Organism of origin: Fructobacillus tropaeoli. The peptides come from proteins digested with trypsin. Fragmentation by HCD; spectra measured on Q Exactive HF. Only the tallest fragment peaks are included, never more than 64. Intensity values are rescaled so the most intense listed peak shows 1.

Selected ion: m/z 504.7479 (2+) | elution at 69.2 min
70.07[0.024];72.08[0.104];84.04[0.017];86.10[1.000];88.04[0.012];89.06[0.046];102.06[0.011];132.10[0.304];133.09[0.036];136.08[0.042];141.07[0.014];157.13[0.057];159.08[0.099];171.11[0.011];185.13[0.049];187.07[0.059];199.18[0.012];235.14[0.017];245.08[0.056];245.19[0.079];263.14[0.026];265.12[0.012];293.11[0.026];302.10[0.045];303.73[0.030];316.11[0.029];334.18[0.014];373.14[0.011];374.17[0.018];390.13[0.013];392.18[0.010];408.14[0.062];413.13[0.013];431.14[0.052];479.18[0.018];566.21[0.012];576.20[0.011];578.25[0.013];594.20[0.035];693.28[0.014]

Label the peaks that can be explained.
y1 +L	132.10
y2 +L	245.19
b2 +DA	187.07
b3 +D	302.10
b4 +E	431.14
b5 +Y	594.20
b6 +V	693.28
b4-H2O	413.13
b5-H2O	576.20
a1	88.04
a2	159.08
a5	566.21
internal AL-CO	157.13
internal VA	171.11
internal AL	185.13
internal YV-CO	235.14
internal DE	245.08
internal YV	263.14
internal EY-CO	265.12
internal EY	293.11
internal ADE	316.11
internal YVA	334.18
internal EYV-H2O	374.17
internal DEY-H2O	390.13
internal EYV	392.18
internal DEY	408.14
internal ADEY	479.18
immonium V	72.08
immonium E-H2O	84.04
immonium L/I	86.10
immonium E	102.06
immonium Y	136.08

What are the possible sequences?
DADEYVALL [confident]